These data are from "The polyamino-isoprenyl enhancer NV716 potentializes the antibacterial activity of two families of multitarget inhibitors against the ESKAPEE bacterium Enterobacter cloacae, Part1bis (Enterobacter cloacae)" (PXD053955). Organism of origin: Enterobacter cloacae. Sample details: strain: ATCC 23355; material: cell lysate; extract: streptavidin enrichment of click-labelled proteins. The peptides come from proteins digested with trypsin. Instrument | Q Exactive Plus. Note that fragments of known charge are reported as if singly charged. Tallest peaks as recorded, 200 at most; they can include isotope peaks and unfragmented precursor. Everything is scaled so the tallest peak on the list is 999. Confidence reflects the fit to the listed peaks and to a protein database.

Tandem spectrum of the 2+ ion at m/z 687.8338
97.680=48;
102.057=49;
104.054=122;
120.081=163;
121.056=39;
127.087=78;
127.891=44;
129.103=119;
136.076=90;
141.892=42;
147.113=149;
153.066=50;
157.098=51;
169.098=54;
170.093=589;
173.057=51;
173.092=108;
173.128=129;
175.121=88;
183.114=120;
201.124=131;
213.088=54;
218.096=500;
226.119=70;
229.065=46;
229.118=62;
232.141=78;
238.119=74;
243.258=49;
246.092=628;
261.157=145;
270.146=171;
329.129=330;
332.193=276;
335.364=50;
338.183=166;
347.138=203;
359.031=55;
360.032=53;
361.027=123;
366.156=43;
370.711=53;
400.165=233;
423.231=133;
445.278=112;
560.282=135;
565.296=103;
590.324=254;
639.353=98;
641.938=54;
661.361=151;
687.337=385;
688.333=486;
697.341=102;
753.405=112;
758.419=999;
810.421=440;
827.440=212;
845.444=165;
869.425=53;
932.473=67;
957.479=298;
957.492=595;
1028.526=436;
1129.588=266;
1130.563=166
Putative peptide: NMTAFGNGHIANK (very strong, 99%)
Theoretical neutral mass: 1373.6510 Da
Error: +1.5 ppm
Share of listed intensity explained: 45%
Protein match: Porin OmpC (ompC, A0A7H8UHN8)
Protein positions: 255-267
Precursor neutral mass: 1373.653 Da
Annotation:
147.113,y_1 +K
261.157,y_2 +N
332.193,y_3 +A
445.278,y_4 +I
639.353,y_6 +GH
753.405,y_7 +N
810.421,y_8 +G
957.492,y_9 +F
1028.526,y_10 +A
1129.588,y_11 +T
565.296,y_11^2
246.092,b_2 +NM
347.138,b_3 +T
129.103,y_1-H2O
229.065,b_2-NH3
329.129,b_3-H2O
400.165,b_4-H2O
218.096,a_2
173.092,int(TA)
366.156,int(GNGH)
104.054,Imm-M
120.081,Imm-F